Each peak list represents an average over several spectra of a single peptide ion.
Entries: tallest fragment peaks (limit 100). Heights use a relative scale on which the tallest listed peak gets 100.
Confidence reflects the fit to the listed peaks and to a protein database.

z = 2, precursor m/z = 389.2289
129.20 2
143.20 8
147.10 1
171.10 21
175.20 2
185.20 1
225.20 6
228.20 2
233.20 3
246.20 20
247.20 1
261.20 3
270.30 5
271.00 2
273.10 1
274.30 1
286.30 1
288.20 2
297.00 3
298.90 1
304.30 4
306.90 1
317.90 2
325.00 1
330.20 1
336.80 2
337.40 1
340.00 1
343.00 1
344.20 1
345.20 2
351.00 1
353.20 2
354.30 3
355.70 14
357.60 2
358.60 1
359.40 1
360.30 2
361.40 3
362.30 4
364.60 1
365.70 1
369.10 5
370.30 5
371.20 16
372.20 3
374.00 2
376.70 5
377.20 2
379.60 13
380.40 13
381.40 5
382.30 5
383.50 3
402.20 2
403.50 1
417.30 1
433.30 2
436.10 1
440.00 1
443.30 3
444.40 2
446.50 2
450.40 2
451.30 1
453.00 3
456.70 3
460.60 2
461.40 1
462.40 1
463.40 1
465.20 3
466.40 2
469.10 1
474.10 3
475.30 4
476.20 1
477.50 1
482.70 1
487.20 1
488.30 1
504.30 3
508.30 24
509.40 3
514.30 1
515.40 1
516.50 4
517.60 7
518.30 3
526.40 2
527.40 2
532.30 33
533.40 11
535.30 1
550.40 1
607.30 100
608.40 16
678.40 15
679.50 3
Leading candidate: VAVFDVK [0.99]
Elemental formula: C37H60N8O10; Matched intensity: 53%; Cleavages seen: 4 of 6; Protein match: Uncharacterized protein C962.01 (SPCC962.01, O14065); Protein positions: 691-697
Marked peaks: 607.30 y(5), 532.30 b(5), 508.30 y(4), 171.10 b(2), 246.20 y(2), 608.40 y(5) iso1, 678.40 y(6), 533.40 b(5) iso1, 143.20 a(2), 270.30 b(3), 509.40 y(4) iso1, 679.50 y(6) iso1, 504.30 a(5), 228.20 y(2)-H2O

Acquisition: The analysed material came from Schizosaccharomyces pombe. Fragment ions were generated by CID. Fragment tolerance: 0.5 m/z.